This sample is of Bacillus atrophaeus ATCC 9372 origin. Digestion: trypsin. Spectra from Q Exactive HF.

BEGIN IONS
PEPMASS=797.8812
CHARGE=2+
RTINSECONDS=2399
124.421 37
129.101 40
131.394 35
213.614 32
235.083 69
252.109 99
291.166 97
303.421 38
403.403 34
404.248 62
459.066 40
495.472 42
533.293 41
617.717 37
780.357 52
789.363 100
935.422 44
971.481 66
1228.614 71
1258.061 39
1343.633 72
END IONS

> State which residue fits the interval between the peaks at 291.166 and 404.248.
The two peaks differ by 113.082; this matches leucine or isoleucine (L/I), residue mass 113.084.

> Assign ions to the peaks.
mz,ion
129.101,y1-H2O+
235.083,b2-NH3+
252.109,b2+
291.166,y3+
404.248,y4+
533.293,y5+
789.363,parent-NH3++
971.481,y8+
1228.614,y10+
1343.633,y11+

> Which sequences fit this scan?
NHDKEFYQEIGSK (confidence 0.99)

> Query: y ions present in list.
y3, y4, y5, y8, y10 and y11.

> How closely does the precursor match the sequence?
The theoretical value, m/z 797.8784, yields a relative error of +3.5 ppm.